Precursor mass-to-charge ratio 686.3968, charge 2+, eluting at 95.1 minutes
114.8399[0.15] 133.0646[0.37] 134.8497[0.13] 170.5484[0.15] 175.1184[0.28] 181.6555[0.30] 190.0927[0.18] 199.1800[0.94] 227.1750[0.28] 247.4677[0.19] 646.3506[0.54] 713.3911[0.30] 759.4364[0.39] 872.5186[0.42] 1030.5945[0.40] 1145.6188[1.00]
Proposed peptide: IIDGTLLTQIER
Estimated confidence: 99%
Precursor mass error: +1.5 ppm
Intensity explained: 71%
From protein: Coatomer subunit gamma (At4g34450, Q0WW26)
Taxon: Arabidopsis thaliana
Measured neutral mass: 1370.779 Da
Residues the ladder does not order: G4-T5, T8-E11
Annotated peaks: y1 at 175.12 | a2 at 199.18 | b2 at 227.18 | y5 at 646.35 | y6 at 759.44 | y7 at 872.52 | y9 at 1030.59 | y10 at 1145.62

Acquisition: The sample derives from Arabidopsis thaliana. Conditions of this sample: material: leaf; extract: anti-GFP immunoprecipitate, on-bead tryptic digest. The digesting enzyme was trypsin. Spectrometer: LTQ Orbitrap.